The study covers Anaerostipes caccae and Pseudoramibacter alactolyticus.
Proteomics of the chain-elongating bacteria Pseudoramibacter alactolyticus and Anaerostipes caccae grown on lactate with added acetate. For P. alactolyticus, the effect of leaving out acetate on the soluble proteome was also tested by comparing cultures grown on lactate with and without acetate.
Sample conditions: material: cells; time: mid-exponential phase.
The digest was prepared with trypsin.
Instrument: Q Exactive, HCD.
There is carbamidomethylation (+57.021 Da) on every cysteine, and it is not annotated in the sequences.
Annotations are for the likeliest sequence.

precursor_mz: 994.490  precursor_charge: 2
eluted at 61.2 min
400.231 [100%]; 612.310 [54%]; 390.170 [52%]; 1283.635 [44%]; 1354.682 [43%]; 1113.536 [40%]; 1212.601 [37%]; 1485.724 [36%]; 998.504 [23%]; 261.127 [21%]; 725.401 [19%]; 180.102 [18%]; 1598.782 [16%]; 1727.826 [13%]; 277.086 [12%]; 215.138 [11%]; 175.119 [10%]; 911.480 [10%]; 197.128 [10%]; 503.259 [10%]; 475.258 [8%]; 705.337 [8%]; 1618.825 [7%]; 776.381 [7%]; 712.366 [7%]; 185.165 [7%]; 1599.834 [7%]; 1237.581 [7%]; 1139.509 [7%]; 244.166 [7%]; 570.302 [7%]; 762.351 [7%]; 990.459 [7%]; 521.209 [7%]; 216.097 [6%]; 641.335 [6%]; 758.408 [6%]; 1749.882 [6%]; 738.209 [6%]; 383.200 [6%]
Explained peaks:
175.119: y1
197.128: b2-64
261.127: b2
277.086: internal-M(+15.99)E
383.200: y3-17
390.170: b3
400.231: y3
475.258: a4
503.259: b4
521.209: internal-M(+15.99)ELM
612.310: y5
641.335: b6-64
705.337: b6
712.366: b7-64
725.401: y6
776.381: b7
911.480: y7
990.459: b9
998.504: y8
1113.536: y9
1212.601: y10
1283.635: y11
1354.682: y12
1485.724: y13
1598.782: y14
1727.826: y15
Call: IM(+15.99)ELMAAVDSWIPDPQR (confidence 0.99)
Molecular formula: C87H138N22O27S2
Calculated mass: 1986.9543 Da
Matched intensity: 85%
Cleavages seen: 13 of 16
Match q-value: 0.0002
Protein: Elongation factor Tu (tuf, B0MHF0)
Organism: Anaerostipes caccae
Observed mass: 1986.965 Da
Residues the ladder does not order: I1-M2, P13-D14, P15-Q16